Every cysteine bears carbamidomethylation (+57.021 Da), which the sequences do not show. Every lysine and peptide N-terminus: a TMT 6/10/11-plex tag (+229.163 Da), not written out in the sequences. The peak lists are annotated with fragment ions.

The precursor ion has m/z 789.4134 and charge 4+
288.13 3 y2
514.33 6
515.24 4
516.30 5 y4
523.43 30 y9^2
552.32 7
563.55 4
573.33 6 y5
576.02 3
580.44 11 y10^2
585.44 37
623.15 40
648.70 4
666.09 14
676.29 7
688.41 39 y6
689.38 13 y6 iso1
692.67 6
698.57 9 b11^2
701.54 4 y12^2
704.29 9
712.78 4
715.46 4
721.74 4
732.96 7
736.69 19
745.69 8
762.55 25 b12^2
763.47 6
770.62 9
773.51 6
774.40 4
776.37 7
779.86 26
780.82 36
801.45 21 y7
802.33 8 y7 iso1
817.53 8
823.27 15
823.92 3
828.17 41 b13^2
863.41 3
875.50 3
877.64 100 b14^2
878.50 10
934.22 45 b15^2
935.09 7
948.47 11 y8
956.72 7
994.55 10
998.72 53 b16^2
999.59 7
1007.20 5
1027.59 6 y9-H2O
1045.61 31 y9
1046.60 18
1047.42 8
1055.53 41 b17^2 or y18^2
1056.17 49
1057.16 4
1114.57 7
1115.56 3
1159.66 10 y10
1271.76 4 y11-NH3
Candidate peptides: {"LGDPAEYAHLVQMVIENPFLN[+0.9840]GEVIR": "very high"}
Matched intensity: 54%
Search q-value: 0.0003
From protein: 3-hydroxyacyl-CoA dehydrogenase type-2 (Hsd17b10, O70351)
Position in protein: 227-252
Taxon: Rattus norvegicus

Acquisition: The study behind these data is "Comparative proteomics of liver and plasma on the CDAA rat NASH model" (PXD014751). Organism(s): Rattus norvegicus. Sample details: strain: Han Wistar (RjHan:WI); time: 12 weeks on diet; diet: CDAA and CSAA animals mixed in one TMT plex. Digestion enzyme: trypsin. Measured on Orbitrap Fusion Lumos (CID). Expect fragment mass errors of up to 0.5 m/z.